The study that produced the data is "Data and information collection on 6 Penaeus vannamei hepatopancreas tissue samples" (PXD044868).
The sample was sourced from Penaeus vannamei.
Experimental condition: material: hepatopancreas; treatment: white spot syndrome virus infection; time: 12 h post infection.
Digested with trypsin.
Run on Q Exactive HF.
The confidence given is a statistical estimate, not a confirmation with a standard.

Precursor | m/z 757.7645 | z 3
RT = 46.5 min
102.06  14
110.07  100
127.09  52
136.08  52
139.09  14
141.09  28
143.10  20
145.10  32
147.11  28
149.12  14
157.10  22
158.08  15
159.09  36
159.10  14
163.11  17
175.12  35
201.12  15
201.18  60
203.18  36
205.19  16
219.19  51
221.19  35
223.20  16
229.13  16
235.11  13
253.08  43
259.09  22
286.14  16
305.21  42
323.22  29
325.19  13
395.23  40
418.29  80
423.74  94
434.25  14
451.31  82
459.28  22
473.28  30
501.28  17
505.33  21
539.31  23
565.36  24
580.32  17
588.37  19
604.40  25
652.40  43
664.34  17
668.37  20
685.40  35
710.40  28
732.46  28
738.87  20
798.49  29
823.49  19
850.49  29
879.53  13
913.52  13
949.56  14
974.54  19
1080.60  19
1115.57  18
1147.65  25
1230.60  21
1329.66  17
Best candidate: (itraq8)-TVVQFSNIEVGDLNK(itraq8) (fairly confident)
Mods: an iTRAQ 8-plex tag on the N-terminus and an iTRAQ 8-plex tag on K15; Molecular formula: C87[13C]14H167N25[15N]2O31; Mass error: -0.7 ppm; Precursor neutral mass: 2270.272 Da; Peptide ends: one end was not made by the enzyme
Peak assignments:
m/z 451.31: y1
m/z 850.49: y5
m/z 732.46: b4
m/z 604.40: b3
m/z 565.36: y2
m/z 505.33: b2
m/z 1080.60: b7
m/z 102.06: imm E
m/z 949.56: y6
m/z 879.53: b5